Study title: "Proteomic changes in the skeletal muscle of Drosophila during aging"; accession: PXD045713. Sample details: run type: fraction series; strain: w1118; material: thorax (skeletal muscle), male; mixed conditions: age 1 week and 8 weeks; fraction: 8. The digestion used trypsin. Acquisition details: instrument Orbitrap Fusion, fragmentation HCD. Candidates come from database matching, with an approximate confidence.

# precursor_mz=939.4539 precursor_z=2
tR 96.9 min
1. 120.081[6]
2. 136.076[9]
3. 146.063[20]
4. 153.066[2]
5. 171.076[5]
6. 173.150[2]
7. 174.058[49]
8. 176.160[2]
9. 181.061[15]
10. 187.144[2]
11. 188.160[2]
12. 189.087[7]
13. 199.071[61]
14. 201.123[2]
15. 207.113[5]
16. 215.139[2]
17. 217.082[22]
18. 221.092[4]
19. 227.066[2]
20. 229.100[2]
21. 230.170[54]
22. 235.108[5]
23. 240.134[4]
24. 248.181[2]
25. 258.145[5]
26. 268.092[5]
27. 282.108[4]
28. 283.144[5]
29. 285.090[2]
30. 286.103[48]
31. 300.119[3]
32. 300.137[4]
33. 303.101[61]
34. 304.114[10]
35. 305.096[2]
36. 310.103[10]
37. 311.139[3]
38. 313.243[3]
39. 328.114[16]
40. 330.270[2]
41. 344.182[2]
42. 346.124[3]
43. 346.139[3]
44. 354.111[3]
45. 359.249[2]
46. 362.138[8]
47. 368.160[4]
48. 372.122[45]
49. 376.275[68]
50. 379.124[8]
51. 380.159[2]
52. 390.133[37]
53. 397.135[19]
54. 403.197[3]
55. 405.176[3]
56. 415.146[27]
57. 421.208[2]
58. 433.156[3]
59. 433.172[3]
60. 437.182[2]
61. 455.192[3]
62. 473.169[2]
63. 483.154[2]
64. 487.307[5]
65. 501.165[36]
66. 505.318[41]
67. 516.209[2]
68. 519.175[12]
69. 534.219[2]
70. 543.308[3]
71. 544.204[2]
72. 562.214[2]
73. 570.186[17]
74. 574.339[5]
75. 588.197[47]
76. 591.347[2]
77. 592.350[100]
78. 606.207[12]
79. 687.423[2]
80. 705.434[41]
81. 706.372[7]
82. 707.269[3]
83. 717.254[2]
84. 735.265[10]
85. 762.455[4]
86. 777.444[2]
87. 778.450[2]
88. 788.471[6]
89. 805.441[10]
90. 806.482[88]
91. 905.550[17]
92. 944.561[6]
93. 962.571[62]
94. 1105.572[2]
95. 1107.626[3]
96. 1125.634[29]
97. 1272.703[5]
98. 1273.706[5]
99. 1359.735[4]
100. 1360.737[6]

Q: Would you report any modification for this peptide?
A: Yes (acetylation on the N-terminus and a TMT 6/10/11-plex tag on K14).

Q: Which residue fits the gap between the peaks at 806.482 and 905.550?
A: The peaks are 99.068 apart, matching valine (V) with residue mass 99.068.

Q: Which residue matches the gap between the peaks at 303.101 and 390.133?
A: Measured gap 87.032 versus residue mass 87.032: a match to serine (S).

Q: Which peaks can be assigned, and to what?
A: 376.275: y1, 505.318: y2, 592.350: y3, 705.434: y4, 806.482: y5, 905.550: y6, 962.571: y7, 1125.634: y8, 1272.703: y9, 1359.735: y10, 174.058: b1, 303.101: b2, 390.133: b3, 519.175: b4, 606.207: b5, 359.249: y1-17, 487.307: y2-18, 574.339: y3-18, 687.423: y4-18, 788.471: y5-18, 944.561: y7-18, 1107.626: y8-18, 285.090: b2-18, 372.122: b3-18, 501.165: b4-18, 588.197: b5-18, 735.265: b6-18, 146.063: a1, 362.138: a3, 187.144: int(TL-28), 189.087: int(ES-28), 199.071: int(ES-18), 201.123: int(VT), 207.113: int(SF-28), 215.139: int(TL), 217.082: int(ES), 221.092: int(YG), 235.108: int(SF), 240.134: int(GVT-18), 258.145: int(GVT), 283.144: int(FY-28), 286.103: int(SES-18), 304.114: int(SES), 311.139: int(FY), 328.114: int(ESE-18), 346.124: int(ESE), 368.160: int(FYG), 421.208: int(YGVT), 433.156: int(ESES), 455.192: int(SFYG), 120.081: Imm-F, 136.076: Imm-Y, 230.170: cleaved tag, 1273.706: y9 isotope, 1360.737: y10 isotope

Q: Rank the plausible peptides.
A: [Acetyl]-MESESFYGVTLSEK[TMT6plex]
Confidence: 0.99

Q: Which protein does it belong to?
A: GEO09167p1 (Nph, Q9VAC4), residues 1 to 14.